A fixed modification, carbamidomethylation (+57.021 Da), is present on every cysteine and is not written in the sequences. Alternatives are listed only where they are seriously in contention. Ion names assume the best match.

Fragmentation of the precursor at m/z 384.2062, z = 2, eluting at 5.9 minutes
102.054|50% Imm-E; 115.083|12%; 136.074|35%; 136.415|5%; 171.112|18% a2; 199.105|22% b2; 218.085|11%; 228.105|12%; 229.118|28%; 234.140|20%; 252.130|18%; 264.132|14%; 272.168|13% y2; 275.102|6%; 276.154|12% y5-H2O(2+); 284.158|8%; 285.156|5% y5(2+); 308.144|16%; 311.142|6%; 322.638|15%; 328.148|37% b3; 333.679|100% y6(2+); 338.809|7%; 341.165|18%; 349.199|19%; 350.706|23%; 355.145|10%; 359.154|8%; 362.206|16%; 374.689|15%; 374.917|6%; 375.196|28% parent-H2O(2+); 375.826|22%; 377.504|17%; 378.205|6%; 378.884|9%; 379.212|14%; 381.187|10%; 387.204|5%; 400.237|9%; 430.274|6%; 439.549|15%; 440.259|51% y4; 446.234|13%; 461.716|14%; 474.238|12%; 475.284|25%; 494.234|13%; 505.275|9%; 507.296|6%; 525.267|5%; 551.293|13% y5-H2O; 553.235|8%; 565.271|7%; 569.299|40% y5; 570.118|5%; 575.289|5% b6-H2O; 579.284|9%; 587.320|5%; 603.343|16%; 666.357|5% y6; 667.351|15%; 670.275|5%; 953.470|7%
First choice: TPEPAPR (95%)
Mods: none
Elemental formula: C33H54N10O11
Mass error: +0.6 ppm
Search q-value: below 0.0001
Order not fixed by the main ion series: P4-A5, P6-R7

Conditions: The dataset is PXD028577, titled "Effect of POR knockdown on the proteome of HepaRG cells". Organism: Homo sapiens. Proteolytic enzyme: trypsin. Data acquired on 6550 iFunnel Q-TOF LC/MS.